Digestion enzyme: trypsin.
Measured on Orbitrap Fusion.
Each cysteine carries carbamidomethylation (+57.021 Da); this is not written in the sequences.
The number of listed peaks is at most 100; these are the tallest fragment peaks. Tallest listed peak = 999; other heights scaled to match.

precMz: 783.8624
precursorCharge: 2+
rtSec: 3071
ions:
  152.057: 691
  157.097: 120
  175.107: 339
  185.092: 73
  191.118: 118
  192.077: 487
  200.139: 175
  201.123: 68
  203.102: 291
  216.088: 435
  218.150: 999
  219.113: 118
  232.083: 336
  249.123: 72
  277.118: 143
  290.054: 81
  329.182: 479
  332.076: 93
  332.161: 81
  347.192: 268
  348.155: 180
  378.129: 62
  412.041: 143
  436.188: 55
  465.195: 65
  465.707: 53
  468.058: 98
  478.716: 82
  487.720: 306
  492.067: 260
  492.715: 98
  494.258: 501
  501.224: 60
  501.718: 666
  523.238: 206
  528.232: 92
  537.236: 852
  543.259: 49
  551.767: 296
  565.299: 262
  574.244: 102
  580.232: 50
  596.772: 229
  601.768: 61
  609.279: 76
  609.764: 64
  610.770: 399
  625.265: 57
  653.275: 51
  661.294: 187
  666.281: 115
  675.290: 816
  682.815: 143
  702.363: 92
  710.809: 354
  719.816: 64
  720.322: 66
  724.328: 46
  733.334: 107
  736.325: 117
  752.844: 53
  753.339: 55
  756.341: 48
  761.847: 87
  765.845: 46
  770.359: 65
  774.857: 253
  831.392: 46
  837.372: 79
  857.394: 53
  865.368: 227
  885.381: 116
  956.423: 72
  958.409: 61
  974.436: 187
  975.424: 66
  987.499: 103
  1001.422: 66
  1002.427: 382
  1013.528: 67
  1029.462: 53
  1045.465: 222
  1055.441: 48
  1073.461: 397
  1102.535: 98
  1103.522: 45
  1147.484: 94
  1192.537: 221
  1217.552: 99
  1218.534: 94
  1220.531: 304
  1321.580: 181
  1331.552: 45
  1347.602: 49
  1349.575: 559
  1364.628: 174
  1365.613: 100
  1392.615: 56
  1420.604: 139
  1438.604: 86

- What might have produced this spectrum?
  - TTFDDREHAFEAK (confidence 0.99)

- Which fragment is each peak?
  - a2, 175.11
- b2-H2O, 185.09
- internal-AF-CO, 191.12
- y2-H2O, 200.14
- y2-NH3, 201.12
- b2, 203.10
- y2, 218.15
- internal-AF, 219.11
- internal-TF, 249.12
- internal-FE, 277.12
- y3-H2O, 329.18
- b3-H2O, 332.16
- y3, 347.19
- internal-AFE, 348.16
- internal-FDD, 378.13
- b4, 465.20
- b8-H2O++, 492.72
- y4, 494.26
- b8++, 501.72
- b9-H2O++, 528.23
- b9++, 537.24
- y9-NH3++, 543.26
- y9++, 551.77
- y5, 565.30
- b10-H2O++, 601.77
- y10++, 609.28
- b10++, 610.77
- b11-H2O++, 666.28
- b11++, 675.29
- y11++, 682.82
- b12++, 710.81
- y12-H2O++, 724.33
- y12++, 733.33
- b6, 736.33
- precursor-H2O++, 774.86
- y7, 831.39
- a7, 837.37
- b7, 865.37
- a8, 974.44
- y8, 987.50
- b8, 1002.43
- a9, 1045.47
- b9, 1073.46
- y9, 1102.54
- a10, 1192.54
- y10, 1217.55
- b10, 1220.53
- a11, 1321.58
- b11-H2O, 1331.55
- y11-NH3, 1347.60
- b11, 1349.58
- y11, 1364.63
- a12, 1392.62
- b12, 1420.60

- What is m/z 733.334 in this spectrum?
  That's y12++ at m/z 733.334, in other words the last 12 residues (TFDDREHAFEAK), charge 2+.